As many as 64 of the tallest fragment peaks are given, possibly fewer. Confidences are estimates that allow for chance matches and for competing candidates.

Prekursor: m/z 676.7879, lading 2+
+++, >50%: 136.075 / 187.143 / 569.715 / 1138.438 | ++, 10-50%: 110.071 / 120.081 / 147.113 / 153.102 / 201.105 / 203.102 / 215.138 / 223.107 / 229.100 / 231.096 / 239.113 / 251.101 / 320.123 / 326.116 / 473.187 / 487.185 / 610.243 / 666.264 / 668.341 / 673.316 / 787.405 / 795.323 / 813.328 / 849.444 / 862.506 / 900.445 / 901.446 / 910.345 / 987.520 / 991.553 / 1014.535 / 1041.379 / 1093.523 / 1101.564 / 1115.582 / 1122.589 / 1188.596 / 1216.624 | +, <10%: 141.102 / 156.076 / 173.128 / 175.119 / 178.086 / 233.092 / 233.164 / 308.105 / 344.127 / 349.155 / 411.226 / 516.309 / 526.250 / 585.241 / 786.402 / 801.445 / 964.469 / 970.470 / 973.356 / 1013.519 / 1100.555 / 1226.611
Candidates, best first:
#1 TIPMDGQHFC[+57.0215]F 0.99
Molecular formula: C60H85N15O17S2
Mass error: -5.7 ppm
Explained intensity: 40%
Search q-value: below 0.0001
Species: Homo sapiens
Neutral mass: 1351.561 Da
Order taken from the database: T1-I2, G6-Q7, C10-F11
Assigned peaks:
187.143: a2
569.715: y9^2
1138.438: y9
910.345: y7
110.071: immonium H
1041.379: y8
666.264: PMDGQH internal
215.138: b2
473.187: y3
326.116: y2
610.243: y4
795.323: y6
120.081: immonium F
308.105: y2-H2O
344.127: PMD internal
585.241: b10-H2O^2

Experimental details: Sample origin: Homo sapiens. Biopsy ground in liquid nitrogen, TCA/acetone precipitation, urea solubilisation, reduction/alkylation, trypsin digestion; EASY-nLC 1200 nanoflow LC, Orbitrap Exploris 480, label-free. Proteins were digested with trypsin. Instrument: Orbitrap Exploris 480 (fragmentation by HCD).